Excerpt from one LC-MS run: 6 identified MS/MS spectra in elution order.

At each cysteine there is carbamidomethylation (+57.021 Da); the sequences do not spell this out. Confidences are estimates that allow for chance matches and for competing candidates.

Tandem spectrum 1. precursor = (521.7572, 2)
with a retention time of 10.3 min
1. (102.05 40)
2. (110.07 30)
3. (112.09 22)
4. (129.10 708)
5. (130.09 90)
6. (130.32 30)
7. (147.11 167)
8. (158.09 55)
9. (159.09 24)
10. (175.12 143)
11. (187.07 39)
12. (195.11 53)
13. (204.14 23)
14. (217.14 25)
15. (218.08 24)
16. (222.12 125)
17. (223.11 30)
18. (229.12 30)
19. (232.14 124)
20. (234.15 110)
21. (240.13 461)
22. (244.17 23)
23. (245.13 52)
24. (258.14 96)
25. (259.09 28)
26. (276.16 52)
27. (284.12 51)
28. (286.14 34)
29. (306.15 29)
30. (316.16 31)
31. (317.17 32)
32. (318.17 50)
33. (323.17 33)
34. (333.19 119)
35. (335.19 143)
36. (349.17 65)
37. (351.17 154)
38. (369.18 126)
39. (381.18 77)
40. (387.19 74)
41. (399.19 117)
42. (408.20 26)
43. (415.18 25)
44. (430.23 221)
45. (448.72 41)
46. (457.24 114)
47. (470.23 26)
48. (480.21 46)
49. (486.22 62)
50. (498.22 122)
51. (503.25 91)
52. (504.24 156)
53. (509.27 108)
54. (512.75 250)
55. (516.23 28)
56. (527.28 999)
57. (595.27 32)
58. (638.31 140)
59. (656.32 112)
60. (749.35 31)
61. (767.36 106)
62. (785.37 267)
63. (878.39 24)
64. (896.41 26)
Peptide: EKEEPPGEK
Confidence in the match: very high, 99%
Backbone bonds with an ion: 7 of 8 | Protein match: Mitochondrial inner membrane m-AAA protease component AFG3L2 (AFG3L2, Q9Y4W6) | Position in protein: 786-794 | Measured neutral mass: 1041.500 Da
Matched peaks:
- y1+ +K, 147.11
- y2+ +E, 276.16
- y4+ +PG, 430.23
- y5+ +P, 527.28
- y6+ +E, 656.32
- y7+ +E, 785.37
- y8++ +K, 457.24
- b2+ +EK, 258.14
- b3+ +E, 387.19
- b4+ +E, 516.23
- b7+ +PPG, 767.36
- b8+ +E, 896.41
- y1-H2O+, 129.10
- y1-NH3+, 130.09
- y5-H2O+, 509.27
- y6-H2O+, 638.31
- y8-NH3++, 448.72
- b2-H2O+, 240.13
- b3-H2O+, 369.18
- b4-H2O+, 498.22
- b5-H2O+, 595.27
- b7-H2O+, 749.35
- b8-H2O+, 878.39
- a1+, 102.05
- p-H2O++, 512.75
- internal GE, 187.07
- internal PP, 195.11
- internal EE, 259.09
- internal PGE, 284.12
- internal EPPG, 381.18

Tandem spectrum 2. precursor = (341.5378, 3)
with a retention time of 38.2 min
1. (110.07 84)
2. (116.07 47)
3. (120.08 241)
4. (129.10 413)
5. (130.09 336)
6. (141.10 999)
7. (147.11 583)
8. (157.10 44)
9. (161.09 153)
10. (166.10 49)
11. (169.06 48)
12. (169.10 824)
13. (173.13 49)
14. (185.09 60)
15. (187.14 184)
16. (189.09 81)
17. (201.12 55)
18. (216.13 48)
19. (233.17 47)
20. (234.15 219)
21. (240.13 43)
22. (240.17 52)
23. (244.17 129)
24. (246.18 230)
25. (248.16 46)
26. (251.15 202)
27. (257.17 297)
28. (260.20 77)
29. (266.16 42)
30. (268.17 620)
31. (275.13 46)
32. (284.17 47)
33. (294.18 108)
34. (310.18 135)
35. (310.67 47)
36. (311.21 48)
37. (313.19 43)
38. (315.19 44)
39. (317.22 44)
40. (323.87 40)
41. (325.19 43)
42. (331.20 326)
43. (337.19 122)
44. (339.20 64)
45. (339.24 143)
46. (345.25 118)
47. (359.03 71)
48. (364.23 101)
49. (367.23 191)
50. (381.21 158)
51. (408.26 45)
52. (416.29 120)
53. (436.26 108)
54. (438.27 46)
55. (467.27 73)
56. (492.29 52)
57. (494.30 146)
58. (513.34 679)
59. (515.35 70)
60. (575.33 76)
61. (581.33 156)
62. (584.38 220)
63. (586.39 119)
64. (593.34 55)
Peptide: LHLQTVPSK
Confidence in the match: very high, 99%
Backbone bonds with an ion: 7 of 8 | Measured neutral mass: 1021.592 Da
Matched peaks:
- y1+ +K, 147.11
- y2+ +S, 234.15
- y3+ +P, 331.20
- y3++, 166.10
- y5++ +TV, 266.16
- b2+ +LH, 251.15
- b3+ +L, 364.23
- b4+ +Q, 492.29
- b5+ +T, 593.34
- y1-H2O+, 129.10
- y1-NH3+, 130.09
- y2-H2O+, 216.13
- y3-H2O+, 313.19
- y3-H2O++, 157.10
- b5-H2O+, 575.33
- immonium H, 110.07
Likely co-fragmented peptide: APPAVVK, charge 2, m/z 341.22; its peaks: b2+ 169.10, y2+ 246.18, b4+ 337.19, y3+ 345.25, y4+ 416.29, b5+ 436.26, y5+ 513.34

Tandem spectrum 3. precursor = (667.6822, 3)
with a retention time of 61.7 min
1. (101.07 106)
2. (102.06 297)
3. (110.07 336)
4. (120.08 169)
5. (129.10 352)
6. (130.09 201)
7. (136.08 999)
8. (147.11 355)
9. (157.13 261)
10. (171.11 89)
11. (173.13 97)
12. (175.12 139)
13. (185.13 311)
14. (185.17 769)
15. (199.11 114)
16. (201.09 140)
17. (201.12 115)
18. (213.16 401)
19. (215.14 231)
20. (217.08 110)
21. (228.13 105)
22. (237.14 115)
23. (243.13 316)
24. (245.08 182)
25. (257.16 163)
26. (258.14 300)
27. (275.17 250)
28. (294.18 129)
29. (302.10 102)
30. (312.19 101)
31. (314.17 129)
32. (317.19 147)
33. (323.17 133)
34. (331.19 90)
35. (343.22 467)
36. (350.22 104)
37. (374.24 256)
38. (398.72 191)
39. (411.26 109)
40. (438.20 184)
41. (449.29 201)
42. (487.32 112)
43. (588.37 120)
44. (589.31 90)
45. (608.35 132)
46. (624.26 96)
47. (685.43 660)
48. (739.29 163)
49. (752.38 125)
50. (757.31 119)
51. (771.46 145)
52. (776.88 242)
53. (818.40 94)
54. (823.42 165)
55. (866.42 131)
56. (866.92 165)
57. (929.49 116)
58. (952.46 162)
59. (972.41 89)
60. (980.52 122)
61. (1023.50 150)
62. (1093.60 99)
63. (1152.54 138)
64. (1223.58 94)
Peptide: VLVHPPQDGEDEPTLVQK
Confidence in the match: very high, 99%
Backbone bonds with an ion: 10 of 17 | Protein match: ATP-dependent Clp protease proteolytic subunit, mitochondrial (CLPP, Q16740) | Position in protein: 244-261 | Measured neutral mass: 2000.025 Da
Matched peaks:
- y1+ +K, 147.11
- y2+ +Q, 275.17
- y3+ +V, 374.24
- y4+ +L, 487.32
- y5+ +T, 588.37
- y6+ +P, 685.43
- y6++, 343.22
- y8+ +DE, 929.49
- y14++, 776.88
- b2+ +VL, 213.16
- b4+ +VH, 449.29
- b7+ +PPQ, 771.46
- y1-H2O+, 129.10
- y1-NH3+, 130.09
- y2-H2O+, 257.16
- y2-NH3+, 258.14
- a2+, 185.17
- internal PTL-H2O, 294.18
- internal DGE, 302.10
- internal PTL, 312.19
- internal PPQ, 323.17
- internal LVH, 350.22
- internal PTLV, 411.26
- internal PPQD, 438.20
- internal PPQDGE, 624.26
- immonium Q, 101.07
- immonium E, 102.06
- immonium H, 110.07

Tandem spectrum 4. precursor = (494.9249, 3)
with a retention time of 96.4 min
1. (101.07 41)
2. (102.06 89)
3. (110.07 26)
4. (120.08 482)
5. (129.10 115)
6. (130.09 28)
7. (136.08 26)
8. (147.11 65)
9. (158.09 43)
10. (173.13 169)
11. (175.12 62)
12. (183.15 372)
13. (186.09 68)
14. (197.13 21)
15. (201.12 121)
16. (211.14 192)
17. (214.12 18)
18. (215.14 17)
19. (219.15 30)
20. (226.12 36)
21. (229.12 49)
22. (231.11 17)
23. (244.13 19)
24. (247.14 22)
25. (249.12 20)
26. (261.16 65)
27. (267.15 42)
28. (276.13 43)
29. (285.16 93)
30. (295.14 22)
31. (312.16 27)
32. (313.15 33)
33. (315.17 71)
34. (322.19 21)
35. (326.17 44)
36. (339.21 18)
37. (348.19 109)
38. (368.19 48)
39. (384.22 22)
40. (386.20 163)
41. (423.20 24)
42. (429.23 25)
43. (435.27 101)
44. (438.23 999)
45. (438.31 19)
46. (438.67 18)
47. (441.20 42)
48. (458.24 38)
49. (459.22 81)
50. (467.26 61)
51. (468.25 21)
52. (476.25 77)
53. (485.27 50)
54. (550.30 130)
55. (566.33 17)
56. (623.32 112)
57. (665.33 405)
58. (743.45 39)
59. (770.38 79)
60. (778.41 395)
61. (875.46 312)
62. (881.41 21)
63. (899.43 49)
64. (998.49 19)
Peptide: TVNAVVEFFQSNK
Confidence in the match: very high, 99%
Backbone bonds with an ion: 11 of 12 | Protein match: Intermembrane lipid transfer protein VPS13C (VPS13C, Q709C8) | Position in protein: 640-652 | Measured neutral mass: 1481.753 Da
Matched peaks:
- y1+ +K, 147.11
- y2+ +N, 261.16
- y3+ +S, 348.19
- y4+ +Q, 476.25
- y5+ +F, 623.32
- y5++, 312.16
- y6+ +F, 770.38
- y7+ +E, 899.43
- y8+ +V, 998.49
- b2+ +TV, 201.12
- b3+ +N, 315.17
- b4+ +A, 386.20
- b5+ +V, 485.27
- y1-H2O+, 129.10
- y1-NH3+, 130.09
- y2-NH3+, 244.13
- y4-H2O+, 458.24
- y4-NH3+, 459.22
- y7-H2O+, 881.41
- b4-H2O+, 368.19
- b5-H2O+, 467.26
- b6-H2O+, 566.33
- a2+, 173.13
- internal VNA, 285.16
- internal VNAV, 384.22
- internal FFQ, 423.20
- immonium Q, 101.07
- immonium E, 102.06
- immonium F, 120.08

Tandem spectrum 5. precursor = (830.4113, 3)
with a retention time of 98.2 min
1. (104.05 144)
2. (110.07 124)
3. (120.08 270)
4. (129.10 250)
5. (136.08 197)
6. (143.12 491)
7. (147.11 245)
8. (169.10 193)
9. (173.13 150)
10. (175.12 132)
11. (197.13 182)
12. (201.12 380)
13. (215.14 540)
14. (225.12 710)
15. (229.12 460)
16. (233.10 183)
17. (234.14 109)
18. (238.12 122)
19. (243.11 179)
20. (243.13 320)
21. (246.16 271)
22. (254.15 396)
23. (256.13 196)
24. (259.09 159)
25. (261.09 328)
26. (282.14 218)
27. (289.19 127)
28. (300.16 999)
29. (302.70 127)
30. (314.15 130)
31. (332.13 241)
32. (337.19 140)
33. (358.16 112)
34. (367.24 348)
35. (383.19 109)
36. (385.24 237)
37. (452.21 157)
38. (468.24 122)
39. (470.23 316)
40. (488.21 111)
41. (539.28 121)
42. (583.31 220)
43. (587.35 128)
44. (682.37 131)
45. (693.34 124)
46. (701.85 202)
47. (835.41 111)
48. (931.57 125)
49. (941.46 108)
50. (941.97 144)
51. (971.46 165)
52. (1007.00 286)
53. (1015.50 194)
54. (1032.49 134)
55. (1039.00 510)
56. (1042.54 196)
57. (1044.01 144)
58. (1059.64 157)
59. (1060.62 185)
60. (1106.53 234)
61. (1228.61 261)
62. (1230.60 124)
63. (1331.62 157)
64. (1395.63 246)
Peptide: ELGIPASVDLVSSDPSHM(ox)VASFSK
Confidence in the match: high, 90%
Backbone bonds with an ion: 9 of 23 | Measured neutral mass: 2488.212 Da
Matched peaks:
- y1+ +K, 147.11
- y2+ +S, 234.14
- y4+ +SF, 468.24
- y5+ +A, 539.28
- y10+, 1106.53
- y13+ +SSD, 1395.63
- y20++, 1039.00
- b2+ +EL, 243.13
- b3+ +G, 300.16
- y1-H2O+, 129.10
- y13-CH4SO+, 1331.62
- y20-CH4SO++, 1007.00
- b2-H2O+, 225.12
- b3-H2O+, 282.14
- a2+, 215.14
- internal PAS-H2O, 238.12
- internal PAS, 256.13
- internal PASVD, 470.23
- internal PASVDL, 583.31
- immonium M, 104.05
- immonium H, 110.07
- immonium F, 120.08

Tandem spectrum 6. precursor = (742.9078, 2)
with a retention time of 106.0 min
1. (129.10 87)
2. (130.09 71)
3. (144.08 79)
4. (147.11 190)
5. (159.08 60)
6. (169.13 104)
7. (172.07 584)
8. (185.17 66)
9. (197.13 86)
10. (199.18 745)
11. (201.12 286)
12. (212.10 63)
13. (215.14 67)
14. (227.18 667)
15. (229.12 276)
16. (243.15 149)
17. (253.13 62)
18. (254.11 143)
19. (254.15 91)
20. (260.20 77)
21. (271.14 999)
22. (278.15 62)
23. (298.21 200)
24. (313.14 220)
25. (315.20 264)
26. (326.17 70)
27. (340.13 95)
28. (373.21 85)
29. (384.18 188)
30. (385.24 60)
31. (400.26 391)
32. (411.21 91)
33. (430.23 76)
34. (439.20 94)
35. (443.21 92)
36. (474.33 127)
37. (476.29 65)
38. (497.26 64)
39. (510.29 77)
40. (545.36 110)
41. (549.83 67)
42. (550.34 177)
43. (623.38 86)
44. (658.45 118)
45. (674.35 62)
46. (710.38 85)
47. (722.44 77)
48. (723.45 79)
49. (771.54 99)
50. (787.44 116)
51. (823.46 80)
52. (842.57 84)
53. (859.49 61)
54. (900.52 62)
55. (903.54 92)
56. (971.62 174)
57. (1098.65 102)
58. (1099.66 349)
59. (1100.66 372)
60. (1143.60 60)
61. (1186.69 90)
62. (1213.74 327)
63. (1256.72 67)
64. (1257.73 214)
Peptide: DLLDQILMLDPAK
Confidence in the match: high, 90%
Backbone bonds with an ion: 8 of 12 | Measured neutral mass: 1483.801 Da
Matched peaks:
- y1+ +K, 147.11
- y3+ +PA, 315.20
- y4+ +D, 430.23
- y6+ +ML, 674.35
- y7+ +L, 787.44
- y8+ +I, 900.52
- y10+ +DQ, 1143.60
- b2+ +DL, 229.12
- y1-H2O+, 129.10
- y1-NH3+, 130.09
- a2+, 201.12
Likely co-fragmented peptide: ILASPVELALVVMK, charge 2, m/z 741.95; its peaks: b2+ 227.18, y2+ 278.15, b3+ 298.21, b4+ 385.24, y4+ 476.29, y10+ 1098.65

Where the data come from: Species listed for the study: Homo sapiens and Mus musculus. Experimental condition: material: pancreatic islets. The sample was digested using trypsin. Tandem mass spectra were obtained on Q Exactive by means of HCD fragmentation.